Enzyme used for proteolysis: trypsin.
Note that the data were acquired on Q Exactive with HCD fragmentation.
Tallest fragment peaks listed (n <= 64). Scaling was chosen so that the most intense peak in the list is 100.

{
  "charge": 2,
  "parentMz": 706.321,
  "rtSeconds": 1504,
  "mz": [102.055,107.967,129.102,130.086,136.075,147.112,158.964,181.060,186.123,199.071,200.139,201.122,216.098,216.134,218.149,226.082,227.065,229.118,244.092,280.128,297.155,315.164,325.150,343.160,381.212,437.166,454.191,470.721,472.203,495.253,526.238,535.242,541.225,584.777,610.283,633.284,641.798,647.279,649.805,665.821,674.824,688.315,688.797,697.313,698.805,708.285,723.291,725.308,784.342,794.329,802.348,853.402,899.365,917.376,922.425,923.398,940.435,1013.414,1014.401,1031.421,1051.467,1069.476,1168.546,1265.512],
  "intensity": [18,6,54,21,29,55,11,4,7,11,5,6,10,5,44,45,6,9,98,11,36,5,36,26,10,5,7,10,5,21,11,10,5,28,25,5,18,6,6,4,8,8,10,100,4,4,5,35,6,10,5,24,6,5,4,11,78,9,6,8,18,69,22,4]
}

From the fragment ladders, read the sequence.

The neutral mass of the precursor (m/z 706.321, 2+) is 1410.627 Da.

y ladder (C-terminus first), start = water + proton (19.018):
y1 147.112: +128.094 = K
y2 218.149: +71.037 = A
y3 381.212: +163.063 = Y
y4 495.253: +114.041 = N
y5 610.283: +115.030 = a gap consistent with D
y6 725.308: +115.025 = D
y7 853.402: +128.094 = K
y8 940.435: +87.033 = S
y9 1069.476: +129.041 = E
y10 1168.546: +99.070 = V
Last y ion to MH+: 243.09 = a gap, perhaps D + Q, or E + N, or G + W

b ladder (N-terminus first), start = proton (1.007):
b2 244.092: +243.085 = a gap, perhaps D + Q, or E + N, or G + W
b3 343.160: +99.068 = V
b4 472.203: +129.043 = E
b 802.348: +330.145 = unidentified residues
b 917.376: +115.028 = a gap consistent with D
b 1031.421: +114.045 = N
The gap from the last b ion to the whole peptide (MH+, less water) is 362.20, which corresponds to unidentified residues

Together the steps give [gap 243.085]VESKD[gap 115.028]NYAK, with each open stretch written as its mass.

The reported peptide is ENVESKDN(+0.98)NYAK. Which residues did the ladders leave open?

EN accounts for the 243.085 gap (calc. 243.086).
N(+0.98) accounts for the 115.028 gap (calc. 115.027).
Whole peptide: calculated 1410.626 Da, measured 1410.627.

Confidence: very strong
Fragment annotation: {"a1": 102.055, "y1-H2O": 129.102, "y1-NH3": 130.086, "immonium Y": 136.075, "y1": 147.112, "y2-H2O": 200.139, "y2-NH3": 201.122, "a2": 216.098, "int SK": 216.134, "y2": 218.149, "b2-H2O": 226.082, "b2-NH3": 227.065, "int VE": 229.118, "b2": 244.092, "a3": 315.164, "b3-H2O": 325.150, "b3": 343.160, "y3": 381.212, "b4-H2O": 454.191, "y8++": 470.721, "b4": 472.203, "y4": 495.253, "y9-H2O++": 526.238, "y9++": 535.242, "b5-H2O": 541.225, "y10++": 584.777, "y5": 610.283, "y11-NH3++": 633.284, "y11++": 641.798, "parent-H2O++": 697.313, "y6-NH3": 708.285, "y6": 725.308, "b7-H2O": 784.342, "b7": 802.348, "y7": 853.402, "b8-H2O": 899.365, "b8": 917.376, "y8-H2O": 922.425, "y8": 940.435, "b9-H2O": 1013.414, "b9-NH3": 1014.401, "b9": 1031.421, "y9-H2O": 1051.467, "y9": 1069.476, "y10": 1168.546}